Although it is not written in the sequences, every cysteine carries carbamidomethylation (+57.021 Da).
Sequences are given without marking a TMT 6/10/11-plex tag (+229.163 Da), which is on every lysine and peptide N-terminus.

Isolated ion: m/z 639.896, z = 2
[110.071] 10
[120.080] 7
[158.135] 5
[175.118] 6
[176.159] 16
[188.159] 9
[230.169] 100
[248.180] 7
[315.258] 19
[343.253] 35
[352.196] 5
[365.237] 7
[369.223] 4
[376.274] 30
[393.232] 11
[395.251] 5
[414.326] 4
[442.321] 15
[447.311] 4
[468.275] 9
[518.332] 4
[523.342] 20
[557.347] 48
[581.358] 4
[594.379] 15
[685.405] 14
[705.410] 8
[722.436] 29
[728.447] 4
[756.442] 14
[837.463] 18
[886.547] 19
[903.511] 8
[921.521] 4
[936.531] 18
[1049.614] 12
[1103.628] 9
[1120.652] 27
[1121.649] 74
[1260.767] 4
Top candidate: LVDQAFK
ID confidence: very high, 99%
Could also be: n/a
Formula: C54[13C]8H101N11[15N]2O15
Theoretical neutral mass: 1277.7749 Da
Bond coverage: 6 of 6
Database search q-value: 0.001
Organism: Nematostella vectensis
Observed mass: 1277.777 Da
Residues the ladder does not order: none
Annotated peaks:
376.274,y(1)
523.342,y(2)
594.379,y(3)
722.436,y(4)
837.463,y(5)
936.531,y(6)
343.253,b(1)
442.321,b(2)
557.347,b(3)
685.405,b(4)
756.442,b(5)
903.511,b(6)
705.410,y(4)-NH3
315.258,a(1)
414.326,a(2)
728.447,a(5)
120.080,imm. F
230.169,intact tag

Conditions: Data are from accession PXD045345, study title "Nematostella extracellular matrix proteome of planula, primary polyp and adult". Sample origin: Nematostella vectensis. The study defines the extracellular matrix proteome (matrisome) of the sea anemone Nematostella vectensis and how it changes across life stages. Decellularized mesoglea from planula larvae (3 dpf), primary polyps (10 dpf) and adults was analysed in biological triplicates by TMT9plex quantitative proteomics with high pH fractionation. Recorded for this sample: material: decellularized mesoglea (extracellular matrix). Peptides were produced with trypsin as the protease. Mass spectrometer used: Q Exactive.